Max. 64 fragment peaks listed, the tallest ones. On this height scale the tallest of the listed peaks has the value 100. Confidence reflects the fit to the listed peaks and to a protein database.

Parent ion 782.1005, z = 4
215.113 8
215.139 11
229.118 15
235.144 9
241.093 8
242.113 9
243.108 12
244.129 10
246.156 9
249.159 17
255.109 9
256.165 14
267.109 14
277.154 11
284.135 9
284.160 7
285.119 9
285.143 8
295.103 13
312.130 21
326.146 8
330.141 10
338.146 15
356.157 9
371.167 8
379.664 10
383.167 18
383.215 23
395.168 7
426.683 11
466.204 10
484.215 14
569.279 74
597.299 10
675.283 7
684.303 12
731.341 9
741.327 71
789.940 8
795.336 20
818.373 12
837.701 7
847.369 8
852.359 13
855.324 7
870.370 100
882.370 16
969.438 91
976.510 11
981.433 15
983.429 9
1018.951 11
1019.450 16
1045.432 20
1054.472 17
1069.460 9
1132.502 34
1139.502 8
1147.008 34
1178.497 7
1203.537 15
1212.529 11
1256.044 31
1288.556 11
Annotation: {"976.510": "y9", "675.283": "b6", "338.146": "b6(2+)", "847.369": "b8 +TA", "379.664": "b7-H2O(2+)"}
Possible sequences:
1. HHDADVTAFGYEM[Oxidation]GQM[Oxidation]AQQPAAFKADEK (prob. 0.60)
Neutral mass: 3124.373 Da

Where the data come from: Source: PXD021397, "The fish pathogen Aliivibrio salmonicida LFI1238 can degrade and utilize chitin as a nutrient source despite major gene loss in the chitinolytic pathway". Sample organism: Aliivibrio salmonicida LFI1238. Experimental condition: strain: LFI1238; medium: minimal medium with 1% beta-chitin as sole carbon source; time: mid-exponential phase. Cleavage enzyme: trypsin. MS instrument: Q Exactive | fragmentation: HCD.